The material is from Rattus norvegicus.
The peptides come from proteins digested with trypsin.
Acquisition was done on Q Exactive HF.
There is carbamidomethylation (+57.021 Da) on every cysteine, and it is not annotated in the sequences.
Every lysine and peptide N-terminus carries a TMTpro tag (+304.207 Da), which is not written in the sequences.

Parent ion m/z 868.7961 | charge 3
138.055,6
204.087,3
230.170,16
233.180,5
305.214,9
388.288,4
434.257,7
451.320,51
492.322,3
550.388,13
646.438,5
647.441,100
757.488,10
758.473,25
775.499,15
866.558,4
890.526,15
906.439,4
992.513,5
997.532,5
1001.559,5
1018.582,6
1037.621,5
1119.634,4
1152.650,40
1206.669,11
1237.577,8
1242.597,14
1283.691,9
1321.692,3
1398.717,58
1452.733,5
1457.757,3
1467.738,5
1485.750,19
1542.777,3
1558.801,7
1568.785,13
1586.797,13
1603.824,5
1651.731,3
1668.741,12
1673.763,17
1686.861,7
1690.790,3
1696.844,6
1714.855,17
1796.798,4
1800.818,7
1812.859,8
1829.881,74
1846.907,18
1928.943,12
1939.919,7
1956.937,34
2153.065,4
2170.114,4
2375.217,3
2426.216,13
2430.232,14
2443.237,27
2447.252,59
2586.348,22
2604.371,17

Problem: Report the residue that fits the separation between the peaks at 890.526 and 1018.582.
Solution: Between the peaks lies a gap of 128.056, matching glutamine (Q), for which the residue mass is 128.059.

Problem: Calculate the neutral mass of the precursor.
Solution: In daltons, 2603.366, from (m/z − 1.00728) × 3.

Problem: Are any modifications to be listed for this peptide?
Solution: No.

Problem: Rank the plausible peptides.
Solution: {"EKGNDMDSTQDQPVK": "99%"}

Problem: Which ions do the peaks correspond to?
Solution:
- 305.214: intact tag
- 434.257: b1
- 451.320: y1
- 550.388: y2
- 647.441: y3
- 757.488: y4-H2O
- 758.473: y4-NH3
- 775.499: y4
- 866.558: b2
- 890.526: y5
- 906.439: b11-H2O²⁺
- 1001.559: y6-NH3
- 1018.582: y6
- 1037.621: b4
- 1119.634: y7
- 1152.650: b5
- 1206.669: y8
- 1283.691: b6
- 1321.692: y9
- 1398.717: b7
- 1452.733: y10
- 1457.757: a8
- 1467.738: b8-H2O
- 1485.750: b8
- 1558.801: a9
- 1568.785: b9-H2O
- 1586.797: b9
- 1686.861: a10
- 1696.844: b10-H2O
- 1714.855: b10
- 1812.859: b11-NH3
- 1829.881: b11
- 1939.919: b12-H2O
- 2604.371: parent

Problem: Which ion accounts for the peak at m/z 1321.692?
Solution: At m/z 1321.692: y9, corresponding to the last 9 residues (DSTQDQPVK), charge 1+.

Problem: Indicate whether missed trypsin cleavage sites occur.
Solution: Number missed: 1, directly after K2.

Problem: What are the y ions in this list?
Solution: y1, y2, y3, y4, y5, y6, y7, y8, y9 and y10.

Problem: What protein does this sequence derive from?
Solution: Glycylpeptide N-tetradecanoyltransferase 1 (Nmt1, Q8K1Q0), residues 66 to 80.